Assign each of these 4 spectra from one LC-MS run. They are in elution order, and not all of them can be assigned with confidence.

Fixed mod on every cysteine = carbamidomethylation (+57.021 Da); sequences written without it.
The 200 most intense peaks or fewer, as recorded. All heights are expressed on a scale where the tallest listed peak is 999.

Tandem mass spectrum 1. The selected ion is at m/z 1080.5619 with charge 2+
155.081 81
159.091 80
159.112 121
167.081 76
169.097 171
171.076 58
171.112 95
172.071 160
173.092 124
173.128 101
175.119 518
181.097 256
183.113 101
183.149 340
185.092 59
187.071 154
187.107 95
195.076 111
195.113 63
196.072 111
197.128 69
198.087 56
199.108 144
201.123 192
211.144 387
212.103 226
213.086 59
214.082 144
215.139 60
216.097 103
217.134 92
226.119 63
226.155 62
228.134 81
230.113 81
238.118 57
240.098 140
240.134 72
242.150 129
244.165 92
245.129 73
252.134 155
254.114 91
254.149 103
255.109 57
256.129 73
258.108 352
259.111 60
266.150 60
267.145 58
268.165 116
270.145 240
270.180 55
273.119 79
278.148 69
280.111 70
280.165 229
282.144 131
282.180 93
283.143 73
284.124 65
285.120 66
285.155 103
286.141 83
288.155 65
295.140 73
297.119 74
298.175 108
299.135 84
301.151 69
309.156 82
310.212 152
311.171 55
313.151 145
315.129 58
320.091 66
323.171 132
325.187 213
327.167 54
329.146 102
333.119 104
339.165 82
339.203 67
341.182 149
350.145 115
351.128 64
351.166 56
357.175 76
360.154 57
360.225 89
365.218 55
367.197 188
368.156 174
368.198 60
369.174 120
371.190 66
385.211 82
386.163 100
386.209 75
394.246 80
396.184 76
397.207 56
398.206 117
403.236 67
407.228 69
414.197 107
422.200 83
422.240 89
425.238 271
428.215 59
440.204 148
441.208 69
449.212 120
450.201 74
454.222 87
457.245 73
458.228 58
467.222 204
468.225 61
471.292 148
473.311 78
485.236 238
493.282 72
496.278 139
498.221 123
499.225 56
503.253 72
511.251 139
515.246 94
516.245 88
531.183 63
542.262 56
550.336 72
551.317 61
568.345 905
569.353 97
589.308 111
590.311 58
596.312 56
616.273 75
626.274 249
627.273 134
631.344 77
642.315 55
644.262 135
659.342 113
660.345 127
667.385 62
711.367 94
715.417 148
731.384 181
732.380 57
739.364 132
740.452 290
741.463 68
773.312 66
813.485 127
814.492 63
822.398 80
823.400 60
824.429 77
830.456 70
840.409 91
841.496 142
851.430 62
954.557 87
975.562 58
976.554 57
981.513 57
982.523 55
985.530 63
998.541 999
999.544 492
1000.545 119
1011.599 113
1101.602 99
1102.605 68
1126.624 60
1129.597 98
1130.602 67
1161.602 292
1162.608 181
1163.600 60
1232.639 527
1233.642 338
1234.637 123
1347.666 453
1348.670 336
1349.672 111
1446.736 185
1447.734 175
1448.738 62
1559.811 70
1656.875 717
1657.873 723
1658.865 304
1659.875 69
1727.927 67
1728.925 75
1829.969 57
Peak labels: 175.119: y1 +R | 589.308: y4 +WLD | 660.345: y5 +A | 731.384: y6 +A | 830.456: y7 +V | 998.541: y9 +PA | 1161.602: y10 +Y | 1232.639: y11 +A | 1347.666: y12 +D | 1446.736: y13 +V | 1559.811: y14 +L | 1656.875: y15 +P | 273.119: y2-17 | 981.513: y9-17 | 214.082: b3-18 | 313.151: b4-18 | 414.197: b5-18 | 485.236: b6-18 | 242.150: AVA internal | 252.134: TAP-18 internal | 268.165: PAV internal | 270.145: TAP internal | 282.180: APL internal | 286.141: VDA internal | 288.155: SVT internal | 310.212: PLV internal | 339.203: PAVA internal | 425.238: PLVD internal | 496.278: PLVDA internal | 659.342: PLVDAY internal | 159.091: imm(W) | 590.311: y4 iso1 | 982.523: y9-17 iso1 | 999.544: y9 iso1 | 1000.545: y9 iso2 | 1162.608: y10 iso1 | 1233.642: y11 iso1 | 1234.637: y11 iso2 | 1348.670: y12 iso1 | 1349.672: y12 iso2 | 1447.734: y13 iso1 | 1448.738: y13 iso2 | 1657.873: y15 iso1 | 1658.865: y15 iso2 | 1659.875: y15 iso3
Shortlist:
1) GSSVTAPLVDAYPAVAAWLDR at M+1 | 99%
Calculated monoisotopic mass: 2158.1059 Da
Share of listed intensity explained: 38%
Neutral mass: 2159.109 Da (M+1 peak)

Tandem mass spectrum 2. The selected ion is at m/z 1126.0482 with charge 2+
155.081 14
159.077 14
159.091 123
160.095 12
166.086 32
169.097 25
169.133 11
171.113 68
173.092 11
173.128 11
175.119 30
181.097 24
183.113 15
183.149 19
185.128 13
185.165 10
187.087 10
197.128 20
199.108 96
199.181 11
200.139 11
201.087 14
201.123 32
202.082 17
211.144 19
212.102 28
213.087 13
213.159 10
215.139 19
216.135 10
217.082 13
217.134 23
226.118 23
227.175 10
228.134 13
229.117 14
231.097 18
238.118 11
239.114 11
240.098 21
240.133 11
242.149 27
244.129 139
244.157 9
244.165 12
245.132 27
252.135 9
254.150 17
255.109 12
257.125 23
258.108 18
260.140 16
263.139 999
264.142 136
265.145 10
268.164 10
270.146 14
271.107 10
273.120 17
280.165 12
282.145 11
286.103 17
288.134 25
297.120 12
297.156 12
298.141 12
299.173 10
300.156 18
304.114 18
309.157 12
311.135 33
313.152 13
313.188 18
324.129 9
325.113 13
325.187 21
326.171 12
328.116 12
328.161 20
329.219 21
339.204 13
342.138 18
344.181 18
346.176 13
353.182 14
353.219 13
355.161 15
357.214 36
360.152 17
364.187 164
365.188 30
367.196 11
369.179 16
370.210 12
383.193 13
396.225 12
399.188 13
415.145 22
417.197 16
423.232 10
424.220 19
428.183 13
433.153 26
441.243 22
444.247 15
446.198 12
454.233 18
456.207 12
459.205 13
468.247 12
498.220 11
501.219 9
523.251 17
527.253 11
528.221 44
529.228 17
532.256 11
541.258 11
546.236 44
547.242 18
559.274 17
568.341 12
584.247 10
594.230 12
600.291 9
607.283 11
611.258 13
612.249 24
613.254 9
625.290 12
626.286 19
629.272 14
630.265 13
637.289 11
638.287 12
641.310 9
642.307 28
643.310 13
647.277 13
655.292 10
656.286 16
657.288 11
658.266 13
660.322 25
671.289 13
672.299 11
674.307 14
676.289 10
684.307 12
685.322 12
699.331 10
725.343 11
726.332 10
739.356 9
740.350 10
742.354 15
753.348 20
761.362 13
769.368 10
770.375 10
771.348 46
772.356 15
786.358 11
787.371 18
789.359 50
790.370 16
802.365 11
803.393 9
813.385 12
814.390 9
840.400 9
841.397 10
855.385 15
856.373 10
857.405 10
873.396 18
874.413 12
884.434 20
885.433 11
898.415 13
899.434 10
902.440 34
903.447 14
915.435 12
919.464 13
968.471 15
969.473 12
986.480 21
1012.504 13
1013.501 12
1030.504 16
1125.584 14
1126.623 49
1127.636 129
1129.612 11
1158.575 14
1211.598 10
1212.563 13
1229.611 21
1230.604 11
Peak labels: 166.086: y1 +F | 263.139: y2 +P | 364.187: y3 +T | 244.129: b3 +SGV | 357.214: b4 +I | 444.247: b5 +S | 559.274: b6 +D | 660.322: b7 +T | 789.359: b8 +E | 902.440: b9 +L | 1030.504: b10 +Q | 1158.575: b11 +Q | 1229.611: b12 +A | 346.176: y3-18 | 532.256: y4-18 | 226.118: b3-18 | 339.204: b4-18 | 541.258: b6-18 | 642.307: b7-18 | 771.348: b8-18 | 884.434: b9-18 | 1012.504: b10-18 | 1211.598: b12-18 | 1212.563: b12-17 | 216.135: a3 | 329.219: a4 | 159.077: GT internal | 171.113: TP-28 internal | 173.128: IS-28 internal | 181.097: TP-18 internal | 183.113: IS-18 internal | 185.128: AL internal | 185.165: VI-28 internal | 199.108: TP internal | 201.123: IS internal | 202.082: SN internal | 213.087: TE-18 internal | 213.159: VI internal | 217.082: DT internal | 231.097: TE internal | 242.149: LQ internal | 255.109: NGT-18 internal | 257.125: QQ internal | 260.140: TW-28 internal | 273.120: NGT internal | 286.103: SDT-18 internal | 288.134: TW internal | 304.114: SDT internal | 313.188: QAL internal | 326.171: TEL-18 internal | 328.161: QQA internal | 344.181: TEL internal | 360.152: SNGT internal | 370.210: LQQ internal | 417.197: ISDT internal | 441.243: LQQA internal | 159.091: imm(W) | 160.095: imm(W) iso1 | 245.132: b3 iso1 | 264.142: y2 iso1 | 265.145: y2 iso2 | 365.188: y3 iso1 | 643.310: b7-18 iso1 | 772.356: b8-18 iso1 | 885.433: b9-18 iso1 | 903.447: b9 iso1 | 1013.501: b10-18 iso1 | 1230.604: b12 iso1
Shortlist:
1) SGVISDTELQQALSNGTWTPF | 99%
Calculated monoisotopic mass: 2250.0804 Da
Share of listed intensity explained: 59%
Taxon: Homo sapiens
Neutral mass: 2250.082 Da

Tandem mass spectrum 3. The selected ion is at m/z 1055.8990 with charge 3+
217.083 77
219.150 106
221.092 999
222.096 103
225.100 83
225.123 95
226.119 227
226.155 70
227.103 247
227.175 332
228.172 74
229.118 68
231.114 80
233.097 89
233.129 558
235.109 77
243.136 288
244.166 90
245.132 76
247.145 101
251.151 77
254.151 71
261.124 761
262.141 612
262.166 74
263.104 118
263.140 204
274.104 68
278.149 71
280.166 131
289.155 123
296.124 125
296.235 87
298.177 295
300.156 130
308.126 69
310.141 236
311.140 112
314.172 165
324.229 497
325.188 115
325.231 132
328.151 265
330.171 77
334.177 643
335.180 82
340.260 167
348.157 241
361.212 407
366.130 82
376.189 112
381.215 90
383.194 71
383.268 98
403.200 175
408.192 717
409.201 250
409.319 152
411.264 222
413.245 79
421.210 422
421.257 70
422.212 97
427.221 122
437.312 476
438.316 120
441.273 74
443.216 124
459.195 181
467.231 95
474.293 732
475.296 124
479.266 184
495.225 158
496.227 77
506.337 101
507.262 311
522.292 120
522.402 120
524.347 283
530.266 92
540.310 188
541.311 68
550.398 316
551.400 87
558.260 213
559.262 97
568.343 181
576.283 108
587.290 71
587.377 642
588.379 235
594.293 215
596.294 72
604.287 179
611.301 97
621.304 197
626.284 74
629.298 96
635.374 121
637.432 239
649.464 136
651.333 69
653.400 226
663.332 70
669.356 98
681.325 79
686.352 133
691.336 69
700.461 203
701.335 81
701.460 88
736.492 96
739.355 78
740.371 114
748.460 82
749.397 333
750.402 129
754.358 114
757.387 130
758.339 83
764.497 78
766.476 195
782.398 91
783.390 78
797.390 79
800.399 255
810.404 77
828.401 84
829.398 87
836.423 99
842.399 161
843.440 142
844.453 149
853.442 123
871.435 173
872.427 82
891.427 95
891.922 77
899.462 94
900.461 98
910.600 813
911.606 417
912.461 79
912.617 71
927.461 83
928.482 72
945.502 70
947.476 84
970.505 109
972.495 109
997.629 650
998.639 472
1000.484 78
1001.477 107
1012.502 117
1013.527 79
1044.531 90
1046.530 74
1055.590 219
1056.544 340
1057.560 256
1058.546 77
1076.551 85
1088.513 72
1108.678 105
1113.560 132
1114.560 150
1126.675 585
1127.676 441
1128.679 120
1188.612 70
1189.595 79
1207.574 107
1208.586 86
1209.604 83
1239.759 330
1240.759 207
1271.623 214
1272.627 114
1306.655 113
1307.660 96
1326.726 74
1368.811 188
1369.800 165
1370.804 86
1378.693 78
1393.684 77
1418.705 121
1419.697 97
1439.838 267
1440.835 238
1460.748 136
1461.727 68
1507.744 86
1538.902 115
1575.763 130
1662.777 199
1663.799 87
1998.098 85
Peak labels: none made
Shortlist: no reliable match
Neutral mass: 3164.675 Da

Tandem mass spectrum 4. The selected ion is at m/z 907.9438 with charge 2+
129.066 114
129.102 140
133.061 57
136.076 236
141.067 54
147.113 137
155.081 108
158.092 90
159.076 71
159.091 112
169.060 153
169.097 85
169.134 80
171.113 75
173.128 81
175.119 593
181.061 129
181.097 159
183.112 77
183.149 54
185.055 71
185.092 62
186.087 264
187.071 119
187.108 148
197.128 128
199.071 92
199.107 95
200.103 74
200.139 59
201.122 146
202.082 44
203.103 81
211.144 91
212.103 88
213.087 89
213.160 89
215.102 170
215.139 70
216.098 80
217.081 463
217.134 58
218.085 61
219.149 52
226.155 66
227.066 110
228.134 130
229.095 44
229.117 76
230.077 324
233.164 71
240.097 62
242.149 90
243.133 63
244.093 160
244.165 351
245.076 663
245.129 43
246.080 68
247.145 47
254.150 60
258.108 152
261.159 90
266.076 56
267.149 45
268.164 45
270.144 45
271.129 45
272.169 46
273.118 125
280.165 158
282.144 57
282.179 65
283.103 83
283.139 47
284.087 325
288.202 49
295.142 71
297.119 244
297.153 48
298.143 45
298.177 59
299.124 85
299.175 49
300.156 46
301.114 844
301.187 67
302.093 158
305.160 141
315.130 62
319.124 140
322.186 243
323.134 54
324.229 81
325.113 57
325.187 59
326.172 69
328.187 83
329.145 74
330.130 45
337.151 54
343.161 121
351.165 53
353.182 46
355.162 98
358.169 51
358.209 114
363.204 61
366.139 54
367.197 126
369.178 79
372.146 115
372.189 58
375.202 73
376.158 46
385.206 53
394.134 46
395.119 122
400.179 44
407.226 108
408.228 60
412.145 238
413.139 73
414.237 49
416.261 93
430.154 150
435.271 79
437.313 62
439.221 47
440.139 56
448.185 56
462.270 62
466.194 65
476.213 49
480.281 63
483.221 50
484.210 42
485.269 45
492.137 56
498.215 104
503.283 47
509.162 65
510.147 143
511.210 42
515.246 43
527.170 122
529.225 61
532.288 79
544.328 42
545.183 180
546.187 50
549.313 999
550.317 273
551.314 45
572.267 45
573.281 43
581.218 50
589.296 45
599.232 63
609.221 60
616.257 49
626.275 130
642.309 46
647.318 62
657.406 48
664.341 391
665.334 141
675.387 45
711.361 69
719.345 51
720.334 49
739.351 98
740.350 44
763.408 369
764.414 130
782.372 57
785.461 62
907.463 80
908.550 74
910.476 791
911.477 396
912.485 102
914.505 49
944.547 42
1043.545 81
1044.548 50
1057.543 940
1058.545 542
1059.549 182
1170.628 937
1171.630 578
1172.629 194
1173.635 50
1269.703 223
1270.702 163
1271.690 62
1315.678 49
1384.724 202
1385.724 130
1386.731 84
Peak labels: 175.119: y1 +R | 322.186: y2 +F | 435.271: y3 +I | 549.313: y4 +N | 664.341: y5 +D | 763.408: y6 +V | 910.476: y7 +F | 1057.543: y8 +F | 1170.628: y9 +L | 1269.703: y10 +V | 1384.724: y11 +D | 245.076: b2 +DE | 430.154: b4 +GQ | 545.183: b5 +D | 158.092: y1-17 | 305.160: y2-17 | 532.288: y4-17 | 647.318: y5-17 | 227.066: b2-18 | 284.087: b3-18 | 412.145: b4-18 | 527.170: b5-18 | 217.081: a2 | 159.076: EG-28 internal | 169.060: EG-18 internal | 186.087: GQ internal | 187.071: EG internal | 187.108: DV-28 internal | 200.139: NI-28 internal | 202.082: DN-28 internal | 213.160: VL internal | 215.102: DV internal | 216.098: QD-28 internal | 219.149: FV-28 internal | 228.134: NI internal | 230.077: DN internal | 233.164: LF-28 internal | 244.093: QD internal | 247.145: FV internal | 261.159: LF internal | 267.149: FF-28 internal | 295.142: FF internal | 297.119: EGQ-18 internal | 301.114: GQD internal | 315.130: EGQ internal | 328.187: DVL internal | 329.145: VDN internal | 343.161: QDV internal | 375.202: NIF internal | 400.179: GQDV internal | 408.228: LFF internal | 476.213: FVDN internal | 218.085: a2 iso1 | 246.080: b2 iso1 | 546.187: b5 iso1 | 550.317: y4 iso1 | 764.414: y6 iso1 | 911.477: y7 iso1 | 912.485: y7 iso2 | 1058.545: y8 iso1 | 1059.549: y8 iso2 | 1171.630: y9 iso1 | 1172.629: y9 iso2 | 1173.635: y9 iso3 | 1270.702: y10 iso1 | 1385.724: y11 iso1 | 1386.731: y11 iso2
Shortlist:
1) DEGQDVLFFVDNIFR at M+1 | 99%
Calculated monoisotopic mass: 1812.8683 Da
Share of listed intensity explained: 60%
Neutral mass: 1813.873 Da (M+1 peak)

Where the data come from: Protein digestion was performed with trypsin. Acquisition: HCD on Q Exactive.